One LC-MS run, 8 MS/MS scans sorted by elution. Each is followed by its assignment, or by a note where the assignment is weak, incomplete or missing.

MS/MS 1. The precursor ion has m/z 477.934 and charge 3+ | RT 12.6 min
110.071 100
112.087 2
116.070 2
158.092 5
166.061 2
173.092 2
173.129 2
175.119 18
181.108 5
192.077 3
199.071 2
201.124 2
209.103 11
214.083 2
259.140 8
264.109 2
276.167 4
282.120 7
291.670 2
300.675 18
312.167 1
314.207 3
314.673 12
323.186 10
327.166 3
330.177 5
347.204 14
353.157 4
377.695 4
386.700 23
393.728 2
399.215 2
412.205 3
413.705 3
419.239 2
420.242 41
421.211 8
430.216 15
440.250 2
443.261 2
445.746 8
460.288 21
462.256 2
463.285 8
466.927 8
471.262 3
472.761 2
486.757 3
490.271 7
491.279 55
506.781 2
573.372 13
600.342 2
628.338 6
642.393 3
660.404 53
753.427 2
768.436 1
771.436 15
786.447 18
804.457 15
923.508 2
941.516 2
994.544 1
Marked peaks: -
Peptide: not identified

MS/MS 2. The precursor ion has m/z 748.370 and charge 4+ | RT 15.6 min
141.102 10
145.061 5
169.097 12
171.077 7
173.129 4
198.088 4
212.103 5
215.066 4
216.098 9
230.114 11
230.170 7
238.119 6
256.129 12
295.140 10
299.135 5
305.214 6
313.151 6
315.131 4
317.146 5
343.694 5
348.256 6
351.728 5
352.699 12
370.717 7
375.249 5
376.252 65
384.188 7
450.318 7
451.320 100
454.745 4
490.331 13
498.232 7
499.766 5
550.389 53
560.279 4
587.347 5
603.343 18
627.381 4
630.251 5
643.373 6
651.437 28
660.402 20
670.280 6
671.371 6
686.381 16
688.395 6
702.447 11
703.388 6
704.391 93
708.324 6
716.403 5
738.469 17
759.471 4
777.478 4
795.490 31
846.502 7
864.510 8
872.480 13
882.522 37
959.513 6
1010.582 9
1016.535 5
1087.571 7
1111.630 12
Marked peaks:
451.32  y1
704.39  b4
376.25  b1
550.39  y2
882.52  y6
795.49  y5
651.44  y3
603.34  b3
738.47  y4
686.38  b4-18
872.48  b6
256.13  int PAS
169.10  int PA
1111.63  y8
230.11  int QT
141.10  int PA-28
295.14  int NTP-18
1010.58  y7
216.10  int NT
864.51  y6-18
498.23  int PASGAN
384.19  int NTPA
1087.57  b9
959.51  b7
348.26  a1
238.12  int PAS-18
313.15  int NTP
305.21  tag ion
212.10  int QT-18
317.15  int SQT
145.06  int SG
299.14  int SQT-18
1016.54  b8
198.09  int NT-18
777.48  y5-18
Peptide: [+304.2071]-AP[+15.9949]NTPASGANGDGSM[+15.9949]SQTQSGSTVK[+304.2071], 70%

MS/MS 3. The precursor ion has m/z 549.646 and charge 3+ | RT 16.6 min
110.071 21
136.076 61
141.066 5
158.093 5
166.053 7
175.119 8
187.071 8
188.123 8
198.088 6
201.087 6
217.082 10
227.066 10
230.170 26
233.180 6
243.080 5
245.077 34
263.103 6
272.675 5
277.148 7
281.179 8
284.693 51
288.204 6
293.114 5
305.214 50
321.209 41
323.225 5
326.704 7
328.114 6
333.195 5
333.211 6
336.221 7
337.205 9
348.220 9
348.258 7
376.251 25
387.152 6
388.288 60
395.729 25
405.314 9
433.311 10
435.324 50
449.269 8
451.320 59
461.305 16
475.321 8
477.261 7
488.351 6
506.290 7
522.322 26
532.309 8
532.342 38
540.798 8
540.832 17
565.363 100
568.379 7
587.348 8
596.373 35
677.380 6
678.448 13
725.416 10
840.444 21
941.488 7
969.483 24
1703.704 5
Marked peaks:
565.36  y2
136.08  immonium Y
451.32  y1
305.21  tag ion
596.37  b2
969.48  b5
840.44  b4
678.45  y3
433.31  y1-18
725.42  b3
405.31  a1
941.49  a5
568.38  a2
Peptide: K[+304.2071]YEDEINK[+304.2071], 90%
Explained intensity: 37%; Residues whose order the peaks leave open: K1-Y2

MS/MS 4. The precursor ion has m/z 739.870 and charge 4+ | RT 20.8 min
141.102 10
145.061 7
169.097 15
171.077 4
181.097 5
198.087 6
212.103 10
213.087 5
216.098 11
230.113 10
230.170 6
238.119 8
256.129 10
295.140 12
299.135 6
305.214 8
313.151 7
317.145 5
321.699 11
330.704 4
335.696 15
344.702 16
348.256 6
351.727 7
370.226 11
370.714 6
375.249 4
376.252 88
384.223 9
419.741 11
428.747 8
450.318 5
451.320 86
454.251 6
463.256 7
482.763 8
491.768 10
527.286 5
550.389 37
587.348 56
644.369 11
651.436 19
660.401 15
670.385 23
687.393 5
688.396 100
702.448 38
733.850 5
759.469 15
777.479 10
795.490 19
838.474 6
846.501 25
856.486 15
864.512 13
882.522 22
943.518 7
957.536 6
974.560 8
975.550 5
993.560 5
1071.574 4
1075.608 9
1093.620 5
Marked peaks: -
Peptide: no peptide assigned

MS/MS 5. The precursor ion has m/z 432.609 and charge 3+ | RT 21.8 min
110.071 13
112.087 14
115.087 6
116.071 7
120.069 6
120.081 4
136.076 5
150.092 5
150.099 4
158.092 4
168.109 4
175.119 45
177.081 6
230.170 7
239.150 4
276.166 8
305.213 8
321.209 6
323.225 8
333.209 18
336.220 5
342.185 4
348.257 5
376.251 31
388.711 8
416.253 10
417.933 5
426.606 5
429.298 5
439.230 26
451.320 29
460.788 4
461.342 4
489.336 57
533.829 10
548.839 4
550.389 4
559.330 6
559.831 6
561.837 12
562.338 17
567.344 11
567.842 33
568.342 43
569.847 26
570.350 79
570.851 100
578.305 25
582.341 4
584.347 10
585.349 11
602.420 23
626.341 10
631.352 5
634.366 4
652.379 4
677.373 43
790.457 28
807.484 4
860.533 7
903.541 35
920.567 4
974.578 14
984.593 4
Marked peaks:
489.34  b2
175.12  y1
677.37  y5-17
903.54  y7-17
376.25  b1
790.46  y6-17
439.23  y3
578.31  y4-17
602.42  b3
112.09  immonium R-17
305.21  tag ion
276.17  y2
348.26  a1
136.08  immonium Y
429.30  b5^2
426.61  precursor-18^3
920.57  y7
460.79  y7^2
807.48  y6
158.09  y1-17
461.34  a2
Peptide: [+304.2071]-ALIVRYTR, 99%
Explained intensity: 40%; Species: Bos taurus; Residues whose order the peaks leave open: V4-R5

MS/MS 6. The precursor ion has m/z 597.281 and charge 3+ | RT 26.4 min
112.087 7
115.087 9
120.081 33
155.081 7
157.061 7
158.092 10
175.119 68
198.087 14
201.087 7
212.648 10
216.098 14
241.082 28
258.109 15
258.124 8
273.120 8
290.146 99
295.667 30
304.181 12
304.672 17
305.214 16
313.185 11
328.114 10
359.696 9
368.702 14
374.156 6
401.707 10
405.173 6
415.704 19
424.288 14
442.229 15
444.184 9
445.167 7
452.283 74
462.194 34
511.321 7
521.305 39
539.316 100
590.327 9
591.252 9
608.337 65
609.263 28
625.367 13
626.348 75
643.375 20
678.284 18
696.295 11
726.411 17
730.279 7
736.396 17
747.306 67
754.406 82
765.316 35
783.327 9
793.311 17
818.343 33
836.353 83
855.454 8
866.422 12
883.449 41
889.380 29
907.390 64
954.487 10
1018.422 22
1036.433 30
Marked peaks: -
Peptide: no peptide assigned

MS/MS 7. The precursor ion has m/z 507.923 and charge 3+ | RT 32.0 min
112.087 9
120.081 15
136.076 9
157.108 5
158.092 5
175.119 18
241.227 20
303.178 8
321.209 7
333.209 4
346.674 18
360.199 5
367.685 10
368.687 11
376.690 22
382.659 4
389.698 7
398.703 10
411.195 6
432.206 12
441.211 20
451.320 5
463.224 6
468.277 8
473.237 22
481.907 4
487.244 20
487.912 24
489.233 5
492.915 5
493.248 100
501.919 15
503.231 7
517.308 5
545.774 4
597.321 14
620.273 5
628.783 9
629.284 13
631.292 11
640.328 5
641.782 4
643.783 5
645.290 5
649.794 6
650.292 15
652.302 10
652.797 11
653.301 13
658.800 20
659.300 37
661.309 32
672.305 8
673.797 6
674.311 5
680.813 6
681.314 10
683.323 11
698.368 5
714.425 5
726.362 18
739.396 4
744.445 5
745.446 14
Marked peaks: -
Peptide: unassigned

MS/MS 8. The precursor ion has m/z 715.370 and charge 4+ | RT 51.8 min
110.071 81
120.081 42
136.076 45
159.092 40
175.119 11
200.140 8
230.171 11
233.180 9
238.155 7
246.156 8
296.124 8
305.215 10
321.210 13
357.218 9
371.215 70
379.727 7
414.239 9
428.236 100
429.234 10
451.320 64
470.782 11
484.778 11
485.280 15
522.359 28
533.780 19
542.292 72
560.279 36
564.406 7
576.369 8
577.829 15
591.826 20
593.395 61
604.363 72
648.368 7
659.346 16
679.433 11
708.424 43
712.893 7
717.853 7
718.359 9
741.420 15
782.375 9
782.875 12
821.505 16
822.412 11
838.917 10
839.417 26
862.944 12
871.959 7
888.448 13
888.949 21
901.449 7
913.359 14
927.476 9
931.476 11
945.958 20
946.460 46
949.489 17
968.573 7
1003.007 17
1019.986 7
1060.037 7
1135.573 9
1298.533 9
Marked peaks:
428.24  b5^2
110.07  immonium H
604.36  b3
371.22  b4^2
451.32  y1
946.46  y14^2 iso1
120.08  immonium F
522.36  y2
839.42  y12^2
888.95  y13^2
945.96  y14^2
741.42  b4
485.28  y6^2
782.88  y11^2
484.78  b6^2
305.22  tag ion
718.36  y10^2
576.37  a3
Peptide: [+304.2071]-LGEHNINVLEGNEQFVNSAK[+304.2071] with a calcium ion in place of two protons (+37.947 Da) (unlocalised), 90%

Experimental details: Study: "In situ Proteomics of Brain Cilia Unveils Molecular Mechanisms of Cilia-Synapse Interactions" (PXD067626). The material is from Mus musculus. Recorded for this sample: extract: streptavidin-enriched biotinylated proteins; fraction: fraction 3. The protease here was trypsin. The fragments were produced by HCD.